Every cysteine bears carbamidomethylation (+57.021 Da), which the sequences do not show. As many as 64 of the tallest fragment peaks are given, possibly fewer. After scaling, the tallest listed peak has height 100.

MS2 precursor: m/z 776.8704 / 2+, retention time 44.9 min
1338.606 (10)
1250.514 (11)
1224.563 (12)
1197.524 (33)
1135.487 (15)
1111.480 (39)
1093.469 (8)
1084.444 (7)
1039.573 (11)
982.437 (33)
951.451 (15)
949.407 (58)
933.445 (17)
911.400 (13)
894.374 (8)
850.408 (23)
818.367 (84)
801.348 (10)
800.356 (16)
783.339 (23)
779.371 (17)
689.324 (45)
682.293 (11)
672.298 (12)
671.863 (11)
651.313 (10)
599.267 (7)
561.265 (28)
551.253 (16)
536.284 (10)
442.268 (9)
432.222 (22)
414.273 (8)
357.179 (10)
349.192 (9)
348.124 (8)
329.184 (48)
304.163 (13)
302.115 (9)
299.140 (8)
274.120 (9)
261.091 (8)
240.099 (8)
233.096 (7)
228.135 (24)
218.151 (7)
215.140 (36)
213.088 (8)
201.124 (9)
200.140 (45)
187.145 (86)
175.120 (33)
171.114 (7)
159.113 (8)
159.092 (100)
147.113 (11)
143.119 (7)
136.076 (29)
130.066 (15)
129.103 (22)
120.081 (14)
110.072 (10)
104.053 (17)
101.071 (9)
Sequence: TLNIEAQTMSDMAK (confidence 0.99)
Elemental formula: C63H109N17O24S2
Mass error: -0.7 ppm
Matched intensity: 39%
Backbone bonds with an ion: 11 of 13
Precursor neutral mass: 1551.726 Da
Fragment ions: [(147.113, "y1"), (218.151, "y2"), (349.192, "y3"), (551.253, "y5"), (682.293, "y6"), (783.339, "y7"), (911.400, "y8"), (982.437, "y9"), (1111.480, "y10"), (1224.563, "y11"), (1338.606, "y12"), (215.140, "b2"), (329.184, "b3"), (442.268, "b4"), (129.103, "y1-H2O"), (200.140, "y2-H2O"), (201.124, "y2-NH3"), (894.374, "y8-NH3"), (1093.469, "y10-H2O"), (187.145, "a2"), (414.273, "a4"), (357.179, "internal NIE"), (101.071, "imm. Q"), (104.053, "imm. M")]

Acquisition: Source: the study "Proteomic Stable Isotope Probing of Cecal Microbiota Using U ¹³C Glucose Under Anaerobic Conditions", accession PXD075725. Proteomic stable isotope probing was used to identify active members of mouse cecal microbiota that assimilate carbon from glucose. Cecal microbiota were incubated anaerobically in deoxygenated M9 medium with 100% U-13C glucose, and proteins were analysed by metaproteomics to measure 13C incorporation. Sample conditions: organism: mouse cecal microbiota; treatment: 100% U-13C glucose labelling; medium: deoxygenated M9 medium with 0.3 g/L sodium thioglycolate; setting: anaerobic incubation. Proteins were cut into peptides with trypsin. Fragmentation: HCD; instrument: Orbitrap Fusion Lumos.